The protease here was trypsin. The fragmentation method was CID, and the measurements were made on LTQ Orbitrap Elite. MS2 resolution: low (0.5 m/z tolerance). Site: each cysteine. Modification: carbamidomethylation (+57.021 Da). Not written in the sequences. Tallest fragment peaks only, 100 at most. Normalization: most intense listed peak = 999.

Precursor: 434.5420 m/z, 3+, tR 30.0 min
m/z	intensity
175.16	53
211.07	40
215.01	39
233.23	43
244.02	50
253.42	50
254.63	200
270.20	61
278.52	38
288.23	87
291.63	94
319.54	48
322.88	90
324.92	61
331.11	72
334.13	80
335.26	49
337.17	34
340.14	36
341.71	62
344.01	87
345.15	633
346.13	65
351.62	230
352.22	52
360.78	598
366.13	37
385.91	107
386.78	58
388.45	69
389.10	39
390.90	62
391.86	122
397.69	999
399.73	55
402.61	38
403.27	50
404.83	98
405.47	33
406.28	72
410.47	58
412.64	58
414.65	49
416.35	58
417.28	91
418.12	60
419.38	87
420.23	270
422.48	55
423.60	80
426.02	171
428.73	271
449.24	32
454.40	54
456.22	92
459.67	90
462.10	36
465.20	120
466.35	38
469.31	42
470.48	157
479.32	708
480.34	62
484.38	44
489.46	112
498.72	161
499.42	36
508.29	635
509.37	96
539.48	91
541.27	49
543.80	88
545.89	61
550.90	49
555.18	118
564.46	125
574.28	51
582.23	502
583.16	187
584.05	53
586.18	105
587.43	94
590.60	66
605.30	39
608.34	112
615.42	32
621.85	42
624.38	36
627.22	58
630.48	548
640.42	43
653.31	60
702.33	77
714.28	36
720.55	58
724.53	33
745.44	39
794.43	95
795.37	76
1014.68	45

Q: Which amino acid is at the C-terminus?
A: The residue is arginine (R).

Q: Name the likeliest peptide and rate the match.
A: LSHEDPDYGLR
How sure: 99%

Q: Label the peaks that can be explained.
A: 397.69 is b7++, 479.32 is b8++, 508.29 is y4, 345.15 is y3, 360.78 is y6++, 582.23 is b5, 428.73 is parent-H2O+++, 254.63 is y4++, 583.16 is b5 isotope, 498.72 is b9-H2O++, 564.46 is b10++, 555.18 is b10-H2O++, 509.37 is y4 isotope, 794.43 is b7, 291.63 is b5++, 288.23 is y2, 175.16 is y1

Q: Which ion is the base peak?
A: m/z 397.69 corresponds to b7++, i.e. the first 7 residues (LSHEDPD), charge 2+.

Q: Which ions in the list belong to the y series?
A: y1, y2, y3, y4 and y6.

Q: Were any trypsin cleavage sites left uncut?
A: No site was missed.

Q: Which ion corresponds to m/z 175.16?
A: m/z 175.16 is assigned as y1, that is, the last residue (R), charge 1+.